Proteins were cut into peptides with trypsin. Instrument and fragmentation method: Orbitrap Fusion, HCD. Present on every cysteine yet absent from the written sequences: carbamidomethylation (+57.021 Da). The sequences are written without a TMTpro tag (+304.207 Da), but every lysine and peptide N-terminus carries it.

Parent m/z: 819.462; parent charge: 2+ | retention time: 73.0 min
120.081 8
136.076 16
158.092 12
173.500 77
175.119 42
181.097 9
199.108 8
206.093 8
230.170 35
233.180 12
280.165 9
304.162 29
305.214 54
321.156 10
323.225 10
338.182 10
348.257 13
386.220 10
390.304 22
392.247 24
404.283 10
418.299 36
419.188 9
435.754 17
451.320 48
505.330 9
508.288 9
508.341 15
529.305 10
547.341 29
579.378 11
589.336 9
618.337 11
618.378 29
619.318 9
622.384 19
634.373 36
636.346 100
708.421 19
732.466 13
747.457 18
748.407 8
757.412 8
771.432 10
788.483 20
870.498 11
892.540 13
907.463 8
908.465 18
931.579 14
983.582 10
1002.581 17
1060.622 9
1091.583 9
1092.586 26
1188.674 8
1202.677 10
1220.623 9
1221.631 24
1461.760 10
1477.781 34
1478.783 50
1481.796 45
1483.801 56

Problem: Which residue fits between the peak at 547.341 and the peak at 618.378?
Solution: The gap amounts to 71.037; the matching residue is alanine (A) at residue mass 71.037.

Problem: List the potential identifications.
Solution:
1. LEALGVDQAVYR - high, 99%

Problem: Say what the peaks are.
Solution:
immonium Y: 136.08
y1-NH3: 158.09
y1: 175.12
tag ion: 305.21
y2-NH3: 321.16
y2: 338.18
a1: 390.30
b1: 418.30
y4: 508.29
b2: 547.34
b3: 618.38
y5-NH3: 619.32
y5: 636.35
b5: 788.48
y8: 907.46
b7: 1002.58
y10: 1091.58
y11: 1220.62
Probably mixed in: SLEIAIEQK [z=2] - y1 451.32, b2 505.33, y2 579.38, b3 634.37, y3 708.42, b4 747.46, y5 892.54, b6 931.58, b7 1060.62, b8 1188.67